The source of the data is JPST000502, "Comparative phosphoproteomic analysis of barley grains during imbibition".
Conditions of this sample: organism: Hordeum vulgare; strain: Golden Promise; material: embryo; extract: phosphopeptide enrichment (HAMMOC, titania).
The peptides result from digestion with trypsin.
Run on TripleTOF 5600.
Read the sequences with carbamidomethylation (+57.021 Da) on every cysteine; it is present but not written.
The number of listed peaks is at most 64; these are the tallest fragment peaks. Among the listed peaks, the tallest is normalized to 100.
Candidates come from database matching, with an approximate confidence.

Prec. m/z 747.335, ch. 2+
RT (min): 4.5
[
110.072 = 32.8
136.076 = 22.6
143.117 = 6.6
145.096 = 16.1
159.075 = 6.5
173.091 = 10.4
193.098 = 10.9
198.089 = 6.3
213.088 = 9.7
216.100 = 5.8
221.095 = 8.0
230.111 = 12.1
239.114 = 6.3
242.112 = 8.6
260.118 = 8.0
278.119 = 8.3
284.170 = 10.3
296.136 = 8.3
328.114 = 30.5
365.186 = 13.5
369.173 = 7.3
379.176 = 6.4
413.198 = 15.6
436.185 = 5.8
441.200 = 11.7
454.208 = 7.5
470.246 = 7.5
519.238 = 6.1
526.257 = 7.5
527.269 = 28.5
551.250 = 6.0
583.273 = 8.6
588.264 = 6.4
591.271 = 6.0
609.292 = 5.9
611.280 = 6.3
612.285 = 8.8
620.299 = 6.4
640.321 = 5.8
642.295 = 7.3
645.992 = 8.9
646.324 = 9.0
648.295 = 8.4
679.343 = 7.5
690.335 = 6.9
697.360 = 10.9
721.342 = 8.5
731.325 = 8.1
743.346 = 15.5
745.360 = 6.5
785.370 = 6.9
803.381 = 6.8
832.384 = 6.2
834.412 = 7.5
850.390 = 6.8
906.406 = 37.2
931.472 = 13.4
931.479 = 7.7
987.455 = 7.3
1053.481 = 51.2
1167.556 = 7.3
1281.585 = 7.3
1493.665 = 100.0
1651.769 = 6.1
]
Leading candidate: DPDIFYTDGHGTR (secure)
Formula: C65H92N18O23 | Theoretical neutral mass: 1492.6583 Da | Neutral mass: 1492.655 Da
Peaks accounted for: 470.246 -> y4; 527.269 -> y5 +G; 642.295 -> y6 +D; 743.346 -> y7 +T; 906.406 -> y8 +Y; 1053.481 -> y9 +F; 1281.585 -> y11 +DI; 213.088 -> b2 +DP; 328.114 -> b3 +D; 441.200 -> b4 +I; 588.264 -> b5 +F; 1493.665 -> precursor; 296.136 -> int(HGT); 110.072 -> H immonium; 136.076 -> Y immonium